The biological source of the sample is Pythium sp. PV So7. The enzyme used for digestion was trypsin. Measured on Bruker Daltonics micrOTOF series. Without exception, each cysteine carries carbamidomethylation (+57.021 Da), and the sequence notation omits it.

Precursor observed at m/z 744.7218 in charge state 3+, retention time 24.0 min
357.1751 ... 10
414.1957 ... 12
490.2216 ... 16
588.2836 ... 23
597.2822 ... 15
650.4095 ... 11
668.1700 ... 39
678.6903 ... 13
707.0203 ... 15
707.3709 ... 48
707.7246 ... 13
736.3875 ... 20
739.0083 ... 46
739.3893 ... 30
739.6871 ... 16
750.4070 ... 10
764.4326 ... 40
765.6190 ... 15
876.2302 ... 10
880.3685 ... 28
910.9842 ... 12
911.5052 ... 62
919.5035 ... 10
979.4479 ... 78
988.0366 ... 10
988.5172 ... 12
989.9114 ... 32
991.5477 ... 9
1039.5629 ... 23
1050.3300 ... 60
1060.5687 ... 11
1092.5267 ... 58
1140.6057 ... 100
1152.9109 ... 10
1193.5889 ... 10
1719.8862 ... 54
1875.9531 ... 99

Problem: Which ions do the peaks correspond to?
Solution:
y6: 764.4326
y7 +F: 911.5052
y8 +Q: 1039.5629
y9 +T: 1140.6057
y14: 1719.8862
y16 +GV: 1875.9531
y17^2+ +V: 988.0366
b4: 357.1751
b5 +G: 414.1957
b9: 880.3685
b10 +V: 979.4479
b10^2+: 490.2216
b11 +I: 1092.5267
b12 +T: 1193.5889
b12^2+: 597.2822
b12-H2O^2+: 588.2836

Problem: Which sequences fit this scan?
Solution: [+42.0106]-ASGVGVHDDVITQFNDFKLK
Est. probability: 99%
Not ruled out: none

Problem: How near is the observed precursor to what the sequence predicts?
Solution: Error +9.5 ppm vs. calculated m/z 744.7147.

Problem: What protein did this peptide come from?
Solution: ADF-H domain-containing protein (Poli38472_013911, A0A8K1C299, Pythium oligandrum), residues 2 to 21 (other genes whose proteins hold it: 1).

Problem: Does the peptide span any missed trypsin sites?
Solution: 1 left uncut: after K18.

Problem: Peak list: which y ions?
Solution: y6, y7, y8, y9, y14, y16 and y17.